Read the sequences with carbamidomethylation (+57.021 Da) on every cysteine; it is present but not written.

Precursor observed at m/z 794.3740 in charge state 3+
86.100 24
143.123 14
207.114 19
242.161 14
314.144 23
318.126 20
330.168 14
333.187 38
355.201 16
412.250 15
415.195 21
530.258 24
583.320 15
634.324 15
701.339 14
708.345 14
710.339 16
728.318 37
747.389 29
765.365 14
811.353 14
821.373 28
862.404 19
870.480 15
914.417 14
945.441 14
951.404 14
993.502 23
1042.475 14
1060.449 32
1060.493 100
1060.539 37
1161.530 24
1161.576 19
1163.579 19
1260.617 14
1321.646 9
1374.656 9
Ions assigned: y(2) 333.187, y(5) 747.389, y(6) 862.404, y(8) 1060.493, y(9) 1161.576, y(10) 1260.617, y(11) 1374.656, b(4) 412.250, b(7) 821.373, b(11) 1321.646, y(7)-H2O 945.441, y(8)-H2O 1042.475, internal-DLW 415.195, internal-PTDLWD 728.318
Top hit: GILQYDMWNVTPTDLWDWK
Estimated confidence: high
Calculated mass: 2380.1198 Da; Error: -8.2 ppm; Bonds covered: 9 of 18; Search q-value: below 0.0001; Taxon: Homo sapiens; Neutral mass: 2380.100 Da

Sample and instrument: The sample was taken from Homo sapiens. One-shot shotgun proteome profiling of a human induced pluripotent stem cell line without prefractionation, using a long monolithic silica C18 capillary column and a long gradient. Measurements were made in triplicate to build a customised protein database. Conditions of this sample: strain: 201B7 induced pluripotent stem cell line (passage 32); material: cell lysate tryptic digest. Proteins were subjected to digestion with trypsin. MS/MS acquired on TripleTOF 5600.